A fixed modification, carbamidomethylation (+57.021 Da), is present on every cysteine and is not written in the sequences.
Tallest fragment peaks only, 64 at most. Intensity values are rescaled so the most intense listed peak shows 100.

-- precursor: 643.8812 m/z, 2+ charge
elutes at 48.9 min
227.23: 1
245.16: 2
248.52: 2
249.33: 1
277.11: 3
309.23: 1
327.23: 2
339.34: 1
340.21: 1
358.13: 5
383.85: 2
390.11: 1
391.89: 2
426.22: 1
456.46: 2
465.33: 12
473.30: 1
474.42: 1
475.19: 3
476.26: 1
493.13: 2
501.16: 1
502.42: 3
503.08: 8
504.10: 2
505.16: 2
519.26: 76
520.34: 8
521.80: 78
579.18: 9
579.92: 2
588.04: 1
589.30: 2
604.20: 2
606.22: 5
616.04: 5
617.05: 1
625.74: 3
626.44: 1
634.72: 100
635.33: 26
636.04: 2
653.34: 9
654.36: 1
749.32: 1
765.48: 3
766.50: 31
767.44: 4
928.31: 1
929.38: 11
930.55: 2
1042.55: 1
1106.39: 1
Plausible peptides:
1. EDLYLK(+6)PIQR(+6), probability 99%
Molecular formula: C46[13C]12H95N15O17 | Calculated mass: 1285.7433 Da | Intensity explained: 81% | Bonds covered: 6 of 9 | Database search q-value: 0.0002 | Protein: Elongation factor 2 (Eef2, P58252) | Residues whose order the peaks leave open: P7-R10
Fragment matches: y4 (519.26), y5 (653.34), y6 (766.50), y6^2 (383.85), y7 (929.38), y7^2 (465.33), y8^2 (521.80), y9^2 (579.18), b2 (245.16), b3 (358.13), y4-17 (502.42), b4-18 (503.08), a5 (606.22), parent-18^2 (634.72), b4-18 iso1 (504.10), y4 iso1 (520.34), y5 iso1 (654.36), y6 iso1 (767.44), y7 iso1 (930.55)

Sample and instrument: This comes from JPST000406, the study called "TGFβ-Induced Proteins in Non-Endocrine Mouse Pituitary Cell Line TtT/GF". Sampled organism(s): Mus musculus. The sample: strain: TtT/GF; material: cultured cells; silac mix: vehicle (light) and SB431542 TGFβ receptor I inhibitor (heavy); fraction: fraction 11. Digestion protease: trypsin. Which instrument? LTQ Orbitrap. The fragment scans are low resolution (about ±0.5 m/z).